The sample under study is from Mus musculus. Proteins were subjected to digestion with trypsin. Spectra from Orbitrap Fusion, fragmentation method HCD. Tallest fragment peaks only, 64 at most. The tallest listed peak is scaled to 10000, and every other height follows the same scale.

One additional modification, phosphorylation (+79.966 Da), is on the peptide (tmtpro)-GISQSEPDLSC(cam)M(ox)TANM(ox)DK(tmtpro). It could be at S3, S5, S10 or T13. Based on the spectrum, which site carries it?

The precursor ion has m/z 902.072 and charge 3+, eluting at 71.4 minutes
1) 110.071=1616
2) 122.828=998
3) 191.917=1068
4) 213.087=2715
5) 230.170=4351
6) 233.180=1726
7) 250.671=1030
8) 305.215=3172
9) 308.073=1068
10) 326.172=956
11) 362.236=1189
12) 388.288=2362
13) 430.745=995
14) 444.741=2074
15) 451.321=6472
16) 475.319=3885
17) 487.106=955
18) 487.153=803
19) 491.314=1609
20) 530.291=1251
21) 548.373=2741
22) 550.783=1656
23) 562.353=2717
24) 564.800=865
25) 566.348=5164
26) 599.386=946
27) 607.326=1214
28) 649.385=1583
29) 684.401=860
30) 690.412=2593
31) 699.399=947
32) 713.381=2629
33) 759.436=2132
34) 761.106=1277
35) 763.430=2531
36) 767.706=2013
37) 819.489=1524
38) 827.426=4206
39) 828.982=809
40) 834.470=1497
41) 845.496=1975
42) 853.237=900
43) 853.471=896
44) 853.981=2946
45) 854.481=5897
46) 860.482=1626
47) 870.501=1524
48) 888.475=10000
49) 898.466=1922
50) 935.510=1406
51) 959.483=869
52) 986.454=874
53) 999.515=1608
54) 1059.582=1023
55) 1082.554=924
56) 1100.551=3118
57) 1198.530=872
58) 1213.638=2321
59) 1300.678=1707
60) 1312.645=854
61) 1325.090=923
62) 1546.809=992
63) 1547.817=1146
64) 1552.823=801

b3 at 562.353 and b4 at 690.412 can be explained by S5 but not by S3. Compatible with b6 at 986.454 and b8 at 1198.530: S5. Not compatible: S10. The ions b6 at 986.454, y6 at 999.515 and b8 at 1198.530 fit S5 and not T13. The answer is S5, corresponding to (tmtpro)-GISQS(ph)EPDLSC(cam)M(ox)TANM(ox)DK(tmtpro).

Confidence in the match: secure
Peaks accounted for:
- 451.32: y1
- 566.35: y2
- 713.38: y3
- 827.43: y4
- 898.47: y5
- 999.52: y6
- 362.24: b1
- 475.32: b2
- 562.35: b3
- 690.41: b4
- 986.45: b6
- 1198.53: b8
- 649.39: y3-64
- 763.43: y4-64
- 834.47: y5-64
- 935.51: y6-64
- 1082.55: y7-64
- 759.44: b5-98
- 888.48: b6-98
- 1100.55: b8-98
- 1213.64: b9-98
- 1300.68: b10-98
- 213.09: int(PD)
- 308.07: int(C(cam)M(ox))
- 326.17: int(PDL)
- 305.22: whole tag